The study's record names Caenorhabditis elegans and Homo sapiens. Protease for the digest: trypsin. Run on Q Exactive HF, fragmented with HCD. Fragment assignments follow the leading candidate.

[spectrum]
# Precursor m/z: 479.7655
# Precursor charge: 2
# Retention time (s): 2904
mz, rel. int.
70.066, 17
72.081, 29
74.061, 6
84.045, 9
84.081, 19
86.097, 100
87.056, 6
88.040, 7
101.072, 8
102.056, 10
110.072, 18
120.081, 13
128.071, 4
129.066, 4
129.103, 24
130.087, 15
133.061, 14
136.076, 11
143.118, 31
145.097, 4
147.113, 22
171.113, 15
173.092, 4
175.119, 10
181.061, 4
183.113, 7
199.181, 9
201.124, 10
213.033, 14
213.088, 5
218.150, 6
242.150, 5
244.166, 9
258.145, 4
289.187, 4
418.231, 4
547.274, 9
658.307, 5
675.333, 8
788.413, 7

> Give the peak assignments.
86.10 = imm L/I; 143.12 = a2; 129.10 = y1-18; 147.11 = y1; 84.08 = imm K-17; 130.09 = y1-17; 171.11 = b2; 102.06 = imm E; 201.12 = y2-17; 547.27 = y5; 84.05 = imm E-18; 675.33 = y6; 101.07 = imm Q; 788.41 = y7; 218.15 = y2; 658.31 = y6-17; 242.15 = int(LQ); 418.23 = y4; 289.19 = y3

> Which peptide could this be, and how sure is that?
GLLQEEAAK (99%)

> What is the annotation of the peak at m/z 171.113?
m/z 171.113 is labelled b2, which refers to the first 2 residues (GL), charge 1+.

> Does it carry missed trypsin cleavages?
Zero missed sites.

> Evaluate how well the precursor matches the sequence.
Using the theoretical m/z of 479.7638, one obtains an error of +3.5 ppm.

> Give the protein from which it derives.
RING-type domain-containing protein (rcs-1, A8WFJ8, Caenorhabditis elegans), residues 137 to 145.